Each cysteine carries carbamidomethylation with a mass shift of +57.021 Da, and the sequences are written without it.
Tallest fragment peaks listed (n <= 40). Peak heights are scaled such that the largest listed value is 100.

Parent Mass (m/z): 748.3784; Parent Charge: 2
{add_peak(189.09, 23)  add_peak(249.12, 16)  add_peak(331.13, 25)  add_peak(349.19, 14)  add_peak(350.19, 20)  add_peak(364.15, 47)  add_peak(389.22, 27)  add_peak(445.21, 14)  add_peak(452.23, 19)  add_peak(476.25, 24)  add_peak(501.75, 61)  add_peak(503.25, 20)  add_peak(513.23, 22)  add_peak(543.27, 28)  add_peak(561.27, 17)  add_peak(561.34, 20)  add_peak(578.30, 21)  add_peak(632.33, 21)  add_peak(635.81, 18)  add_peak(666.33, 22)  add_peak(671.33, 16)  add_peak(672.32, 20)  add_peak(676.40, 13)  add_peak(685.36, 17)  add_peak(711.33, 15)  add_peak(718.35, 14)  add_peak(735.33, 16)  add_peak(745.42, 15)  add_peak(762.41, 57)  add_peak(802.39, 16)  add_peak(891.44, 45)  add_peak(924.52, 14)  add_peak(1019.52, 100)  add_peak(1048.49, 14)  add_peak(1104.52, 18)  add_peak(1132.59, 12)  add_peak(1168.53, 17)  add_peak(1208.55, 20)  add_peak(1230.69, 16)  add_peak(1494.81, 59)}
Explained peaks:
349.19 y3
561.34 y5
762.41 y7
891.44 y8
1019.52 y9
1132.59 y10
364.15 b3
1048.49 b9
501.75 y9-NH3++
189.09 a2
389.22 internal FLQ
Plausible peptides:
1. SEFLQESNLVMAK	99%
Modifications: none; Monoisotopic mass: 1494.7388 Da; Precursor mass error: +2.3 ppm; Matched intensity: 42%; Backbone bonds with an ion: 7 of 12; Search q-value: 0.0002; Observed mass: 1494.742 Da

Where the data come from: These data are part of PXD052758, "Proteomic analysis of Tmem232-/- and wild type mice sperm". Origin (species): Mus musculus. Sample details: material: sperm from caudal epididymis; time: 8 weeks old; multiplexed genotypes: Tmem232 knockout and wild type. Digestion protease: trypsin. Data were collected on timsTOF Pro. Fragments with a clear isotope pattern were recalculated as singly charged ions.